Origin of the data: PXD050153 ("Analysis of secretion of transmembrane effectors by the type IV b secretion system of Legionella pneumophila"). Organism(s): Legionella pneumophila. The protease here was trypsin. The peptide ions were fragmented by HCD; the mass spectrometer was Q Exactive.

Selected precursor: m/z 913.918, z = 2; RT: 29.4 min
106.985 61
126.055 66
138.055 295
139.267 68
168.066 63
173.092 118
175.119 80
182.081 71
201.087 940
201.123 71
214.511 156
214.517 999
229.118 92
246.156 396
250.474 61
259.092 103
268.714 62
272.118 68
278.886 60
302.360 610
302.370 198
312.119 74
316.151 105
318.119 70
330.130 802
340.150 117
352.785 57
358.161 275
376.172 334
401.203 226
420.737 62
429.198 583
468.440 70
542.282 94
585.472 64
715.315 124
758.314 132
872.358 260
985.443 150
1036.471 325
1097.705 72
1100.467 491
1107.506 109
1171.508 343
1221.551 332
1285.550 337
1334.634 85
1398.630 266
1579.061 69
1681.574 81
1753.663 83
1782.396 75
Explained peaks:
y1 +R	175.119
y2 +A	246.156
y6	758.314
y7 +N	872.358
y8 +L	985.443
y9 +D	1100.467
y10 +A	1171.508
y11 +N	1285.550
y12 +L	1398.630
b2 +AE	201.087
b3 +E	330.130
b4 +V	429.198
b5 +L	542.282
y9-CH4SO	1036.471
y10-CH4SO	1107.506
y11-CH4SO	1221.551
y12-CH4SO	1334.634
b3-H2O	312.119
a2	173.092
a4	401.203
internal-EV-CO	201.123
internal-EV	229.118
internal-EE	259.092
internal-EEV-H2O	340.150
internal-EEV	358.161
Sequence: AEEVLNADLNSYM(ox)DAR
Estimated probability: 0.99
Lower-ranked matches: none close
Mods: oxidation on M13
Calculated mass: 1825.8152 Da
Intensity explained: 62%
Bond coverage: 11 of 15
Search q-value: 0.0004
Order taken from the database: A1-E2, S11-D14